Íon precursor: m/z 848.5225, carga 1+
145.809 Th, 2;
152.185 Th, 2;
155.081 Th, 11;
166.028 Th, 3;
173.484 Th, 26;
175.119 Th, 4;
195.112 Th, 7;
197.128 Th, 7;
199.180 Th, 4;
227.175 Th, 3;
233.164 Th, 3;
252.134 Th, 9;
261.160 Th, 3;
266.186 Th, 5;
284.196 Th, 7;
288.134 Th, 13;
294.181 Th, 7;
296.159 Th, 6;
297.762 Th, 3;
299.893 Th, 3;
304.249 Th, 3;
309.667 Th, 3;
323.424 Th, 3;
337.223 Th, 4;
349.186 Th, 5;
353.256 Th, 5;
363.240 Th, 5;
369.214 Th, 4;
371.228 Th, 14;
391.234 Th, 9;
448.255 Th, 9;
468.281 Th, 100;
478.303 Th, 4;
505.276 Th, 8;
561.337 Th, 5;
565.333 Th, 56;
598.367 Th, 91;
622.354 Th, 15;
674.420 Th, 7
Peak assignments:
371.228,y4
468.281,y5 +P
565.333,y6 +P
622.354,y7 +G
227.175,b2 +LL
284.196,b3 +G
478.303,b5 +PP
674.420,b7 +PV
363.240,b4-H2O
199.180,a2
155.081,int. GP
195.112,int. PP
197.128,int. PV
252.134,int. GPP
294.181,int. PPV
349.186,int. GPPP
391.234,int. PPPV
448.255,int. PPPVG
Match: LLGPPPVGV
ID confidence: confident, 99%
PTMs: none; Molecular formula: C41H69N9O10; Theoretical neutral mass: 847.5167 Da; Precursor error: -1.8 ppm; Organism: Homo sapiens

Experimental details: Source organism: Homo sapiens. Sample details: run type: fraction series; strain: SK-N-MC expressing HLA-A*02:01; material: cells; health: Ewing sarcoma; treatment: untreated; extract: HLA class I peptides (bb7.2 immunoprecipitation); fraction: 10. Was there a digestion step? No, the peptides were measured without protease treatment. The instrument was Orbitrap Fusion.